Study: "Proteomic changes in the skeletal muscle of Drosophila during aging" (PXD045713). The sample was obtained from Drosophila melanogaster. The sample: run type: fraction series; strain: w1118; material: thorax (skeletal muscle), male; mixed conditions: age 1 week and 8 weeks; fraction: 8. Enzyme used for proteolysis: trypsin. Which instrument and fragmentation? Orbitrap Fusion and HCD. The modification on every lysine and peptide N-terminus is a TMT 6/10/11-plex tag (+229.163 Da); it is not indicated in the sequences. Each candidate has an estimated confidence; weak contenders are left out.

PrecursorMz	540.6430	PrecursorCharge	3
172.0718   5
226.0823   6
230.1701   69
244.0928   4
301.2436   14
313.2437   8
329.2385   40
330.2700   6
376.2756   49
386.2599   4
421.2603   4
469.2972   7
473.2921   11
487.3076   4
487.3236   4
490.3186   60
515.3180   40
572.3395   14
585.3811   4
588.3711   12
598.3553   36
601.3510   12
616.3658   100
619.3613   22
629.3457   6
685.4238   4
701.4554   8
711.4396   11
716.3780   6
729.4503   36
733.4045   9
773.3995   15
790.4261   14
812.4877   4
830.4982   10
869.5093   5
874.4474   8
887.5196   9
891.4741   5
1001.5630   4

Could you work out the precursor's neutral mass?
1618.907 Da, the result of (m/z minus 1.00728) times 3.

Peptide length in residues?
Residues: 10.

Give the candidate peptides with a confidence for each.
1. VWTLTGNENK - firm

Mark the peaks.
m/z 616.37: b(3)
m/z 230.17: intact tag
m/z 490.32: y(2)
m/z 376.28: y(1)
m/z 329.24: b(1)
m/z 515.32: b(2)
m/z 729.45: b(4)
m/z 598.36: b(3)-H2O
m/z 619.36: y(3)
m/z 773.40: y(5)-NH3
m/z 301.24: a(1)
m/z 790.43: y(5)
m/z 601.35: y(3)-H2O
m/z 588.37: a(3)
m/z 473.29: y(2)-NH3
m/z 711.44: b(4)-H2O
m/z 830.50: b(5)
m/z 733.40: y(4)
m/z 887.52: b(6)
m/z 701.46: a(4)
m/z 874.45: y(6)-NH3
m/z 716.38: y(4)-NH3
m/z 226.08: int(NE-H2O)
m/z 891.47: y(6)
m/z 869.51: b(6)-H2O
m/z 172.07: int(GN)
m/z 812.49: b(5)-H2O
m/z 487.32: a(2)
m/z 244.09: int(NE)
m/z 1001.56: b(7)

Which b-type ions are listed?
b1, b2, b3, b4, b5, b6 and b7.

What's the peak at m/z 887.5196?
m/z: 887.5196 | Ion: b(6) | Description: the first 6 residues (VWTLTG), charge 1+

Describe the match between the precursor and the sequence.
Error -0.8 ppm vs. calculated m/z 540.6434.

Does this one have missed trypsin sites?
No site was missed.